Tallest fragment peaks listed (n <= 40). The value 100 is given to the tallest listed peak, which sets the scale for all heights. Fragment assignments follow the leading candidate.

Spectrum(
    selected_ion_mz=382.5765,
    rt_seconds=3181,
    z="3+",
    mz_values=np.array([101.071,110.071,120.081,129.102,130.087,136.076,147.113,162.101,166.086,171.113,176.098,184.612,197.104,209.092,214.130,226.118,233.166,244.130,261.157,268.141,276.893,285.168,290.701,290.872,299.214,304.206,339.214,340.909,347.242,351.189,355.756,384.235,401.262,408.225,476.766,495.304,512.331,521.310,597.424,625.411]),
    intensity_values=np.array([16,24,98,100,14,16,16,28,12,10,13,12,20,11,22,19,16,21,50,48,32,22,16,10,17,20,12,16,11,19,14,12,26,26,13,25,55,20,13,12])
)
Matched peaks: 147.113: y1 +K; 261.157: y2 +N; 408.225: y3 +F; 521.310: y4 +L; 285.168: b2 +QR; 384.235: b3 +V; 512.331: b4 +K; 625.411: b5 +I; 129.102: y1-H2O; 130.087: y1-NH3; 244.130: y2-NH3; 268.141: b2-NH3; 495.304: b4-NH3; 304.206: b5-H2O++; 101.071: a1; 597.424: a5; 120.081: imm(F)
Best match: QRVKILFNK (near certain, 99%)
Mods: none; Formula: C53H92N16O12; Precursor mass error: -0.3 ppm; Share of listed intensity explained: 59%; Backbone bonds with an ion: 7 of 8; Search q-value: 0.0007; Organism: Homo sapiens; Order not shown by the fragments: Q1-R2

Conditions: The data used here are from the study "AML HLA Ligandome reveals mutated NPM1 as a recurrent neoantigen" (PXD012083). Origin (species): Homo sapiens. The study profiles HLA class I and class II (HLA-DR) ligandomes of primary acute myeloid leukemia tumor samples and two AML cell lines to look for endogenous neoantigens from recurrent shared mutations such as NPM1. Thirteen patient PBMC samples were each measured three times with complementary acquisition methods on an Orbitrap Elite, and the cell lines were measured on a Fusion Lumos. The sample: material: peripheral blood mononuclear cells; clinical group: acute myeloid leukemia; extract: HLA-bound peptides (immunoprecipitation). Sample preparation did not include digestion with a protease. The peptide ions were fragmented by HCD.